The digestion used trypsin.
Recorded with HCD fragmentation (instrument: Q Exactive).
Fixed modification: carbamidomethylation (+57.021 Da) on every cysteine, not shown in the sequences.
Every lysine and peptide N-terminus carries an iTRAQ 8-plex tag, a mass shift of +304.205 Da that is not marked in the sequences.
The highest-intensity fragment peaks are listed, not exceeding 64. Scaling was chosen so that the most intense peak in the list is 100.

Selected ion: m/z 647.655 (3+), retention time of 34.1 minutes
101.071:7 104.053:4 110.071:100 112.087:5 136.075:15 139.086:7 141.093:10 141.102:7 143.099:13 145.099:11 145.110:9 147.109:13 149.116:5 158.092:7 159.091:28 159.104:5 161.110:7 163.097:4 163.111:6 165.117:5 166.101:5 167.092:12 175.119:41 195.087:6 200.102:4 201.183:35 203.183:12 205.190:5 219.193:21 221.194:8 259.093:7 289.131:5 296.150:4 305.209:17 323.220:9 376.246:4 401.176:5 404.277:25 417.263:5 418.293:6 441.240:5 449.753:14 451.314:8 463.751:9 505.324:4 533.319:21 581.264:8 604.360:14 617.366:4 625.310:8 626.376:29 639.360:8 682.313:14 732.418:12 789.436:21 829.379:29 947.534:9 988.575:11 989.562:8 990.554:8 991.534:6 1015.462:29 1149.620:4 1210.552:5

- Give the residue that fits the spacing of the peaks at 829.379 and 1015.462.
  Difference 186.083, in line with tryptophan (W) (residue mass 186.079).

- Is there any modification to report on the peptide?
  No modifications to list.

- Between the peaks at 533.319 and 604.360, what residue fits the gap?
  The two peaks differ by 71.041; this matches alanine (A), residue mass 71.037.

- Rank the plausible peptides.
  #1 VEAQGHWFTYNER [0.99]

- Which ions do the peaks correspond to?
  - Q immonium, 101.071
- H immonium, 110.071
- R-NH3 immonium, 112.087
- Y immonium, 136.075
- y1-NH3, 158.092
- W immonium, 159.091
- int(GH-CO), 167.092
- y1, 175.119
- int(GH), 195.087
- int(AQ), 200.102
- intact tag, 305.209
- y3-NH3, 401.176
- b1, 404.277
- b6(2+), 463.751
- a2, 505.324
- b2, 533.319
- y4, 581.264
- b3, 604.360
- y5, 682.313
- b4, 732.418
- b5, 789.436
- y6, 829.379
- y7, 1015.462

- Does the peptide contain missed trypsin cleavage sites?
  No.

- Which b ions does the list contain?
  b1, b2, b3, b4, b5 and b6.

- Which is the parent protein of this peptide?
  Proteasome alpha-type subunits domain-containing protein (PCOR1329_LOCUS19289, A0ABN9RCJ1, Prorocentrum cordatum), residues 173 to 185.

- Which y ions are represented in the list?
  y1, y4, y5, y6 and y7.